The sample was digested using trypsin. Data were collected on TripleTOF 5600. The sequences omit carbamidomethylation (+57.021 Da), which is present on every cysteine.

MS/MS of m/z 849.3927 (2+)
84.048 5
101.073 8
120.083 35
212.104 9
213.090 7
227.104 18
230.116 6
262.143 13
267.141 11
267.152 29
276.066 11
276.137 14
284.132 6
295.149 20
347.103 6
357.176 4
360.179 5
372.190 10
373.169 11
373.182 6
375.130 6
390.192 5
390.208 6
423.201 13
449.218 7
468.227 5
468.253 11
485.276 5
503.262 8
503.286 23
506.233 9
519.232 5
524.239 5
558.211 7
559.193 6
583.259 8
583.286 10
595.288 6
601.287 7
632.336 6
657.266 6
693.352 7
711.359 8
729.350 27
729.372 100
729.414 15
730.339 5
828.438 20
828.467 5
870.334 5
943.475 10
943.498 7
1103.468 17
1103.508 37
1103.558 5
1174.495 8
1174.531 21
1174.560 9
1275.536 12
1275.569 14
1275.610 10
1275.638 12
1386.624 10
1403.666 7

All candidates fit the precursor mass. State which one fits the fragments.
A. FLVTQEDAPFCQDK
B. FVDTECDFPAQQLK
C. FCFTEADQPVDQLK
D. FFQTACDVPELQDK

(D)
Number of matched b and y ions: 2 for A, 0 for B, 1 for C and 15 for D.

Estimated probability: 99%
Fragment ions: 262.143 = y2, 390.192 = y3, 503.286 = y4, 632.336 = y5, 729.372 = y6, 828.438 = y7, 943.475 = y8, 1103.508 = y9, 1174.531 = y10, 1275.569 = y11, 1403.666 = y12, 295.149 = b2, 423.201 = b3, 595.288 = b5, 870.334 = b7, 372.190 = y3-H2O, 373.169 = y3-NH3, 485.276 = y4-H2O, 711.359 = y6-H2O, 1386.624 = y12-NH3, 506.233 = b4-H2O, 267.152 = a2, 212.104 = int. QT-H2O, 227.104 = int. PE, 230.116 = int. QT, 276.066 = int. CD, 276.137 = int. FQ, 347.103 = int. ACD, 357.176 = int. LQD, 375.130 = int. CDV, 120.083 = immonium F